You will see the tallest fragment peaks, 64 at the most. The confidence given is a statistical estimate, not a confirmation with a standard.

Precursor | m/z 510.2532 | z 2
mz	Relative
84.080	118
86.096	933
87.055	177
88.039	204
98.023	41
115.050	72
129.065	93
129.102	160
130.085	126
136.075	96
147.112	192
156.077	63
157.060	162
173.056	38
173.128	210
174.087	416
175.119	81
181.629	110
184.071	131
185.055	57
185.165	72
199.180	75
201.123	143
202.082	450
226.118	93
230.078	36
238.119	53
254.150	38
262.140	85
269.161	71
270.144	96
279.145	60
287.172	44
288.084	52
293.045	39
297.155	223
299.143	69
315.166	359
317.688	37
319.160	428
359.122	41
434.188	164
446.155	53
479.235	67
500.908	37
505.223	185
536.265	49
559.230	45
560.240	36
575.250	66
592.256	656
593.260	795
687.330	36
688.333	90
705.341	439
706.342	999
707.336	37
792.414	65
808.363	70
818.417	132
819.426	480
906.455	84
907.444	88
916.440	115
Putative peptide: NSLLSADGDK [0.99]
Monoisotopic mass: 1018.4931 Da | Bond coverage: 8 of 9 | Observed mass: 1018.492 Da | Residues whose order the peaks leave open: N1-S2
Fragment matches:
86.096: L/I immonium
592.256: y6
202.082: b2
705.341: y7
319.160: y3
174.087: a2
315.166: b3
297.155: b3-H2O
173.128: internal-SL-CO
88.039: D immonium
147.112: y1
505.223: y5
87.055: a1
434.188: y4
129.102: y1-H2O
201.123: internal-SL
818.417: y8
184.071: b2-H2O
130.085: y1-NH3
84.080: K-NH3 immonium
262.140: y2
185.055: b2-NH3
288.084: internal-DGD
287.172: a3
359.122: internal-ADGD
173.056: internal-DG
687.330: y7-H2O

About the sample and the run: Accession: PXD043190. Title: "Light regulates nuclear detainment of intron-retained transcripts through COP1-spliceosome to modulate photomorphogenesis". The sample originates from Arabidopsis thaliana. Sample conditions: genotype: DCS3 overexpression (HA tag); treatment: immunoprecipitation bait DCS3 (HA tag). The protease here was trypsin. Run on Orbitrap Fusion, fragmented with HCD.